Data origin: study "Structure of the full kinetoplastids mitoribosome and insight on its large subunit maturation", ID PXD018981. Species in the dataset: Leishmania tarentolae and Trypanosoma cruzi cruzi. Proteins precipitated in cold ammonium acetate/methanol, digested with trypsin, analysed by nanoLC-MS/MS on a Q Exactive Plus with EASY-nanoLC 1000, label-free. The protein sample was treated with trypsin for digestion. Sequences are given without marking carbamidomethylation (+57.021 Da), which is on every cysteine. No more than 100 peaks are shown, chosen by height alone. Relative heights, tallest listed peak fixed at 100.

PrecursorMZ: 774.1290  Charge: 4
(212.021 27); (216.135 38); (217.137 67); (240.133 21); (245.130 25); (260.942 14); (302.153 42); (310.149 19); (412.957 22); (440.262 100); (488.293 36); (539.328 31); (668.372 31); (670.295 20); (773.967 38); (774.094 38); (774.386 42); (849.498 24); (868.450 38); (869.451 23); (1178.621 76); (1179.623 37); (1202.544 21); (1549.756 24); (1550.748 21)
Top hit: IMGMQAPM[+15.9949]KEQIAVPTSEESTDSKPLMK
Confidence in the match: 50%
Close rivals: IMGM[+15.9949]QAPMKEQIAVPTSEESTDSKPLMK, 10%; another sequence or form, 40%
These differ only in where the modification sits.
Precursor neutral mass: 3092.487 Da
Peak annotations (top candidate): 488.293 y4 | 1549.756 y14 | 245.130 b2 | 302.153 b3 | 217.137 a2 | 1550.748 y14 13C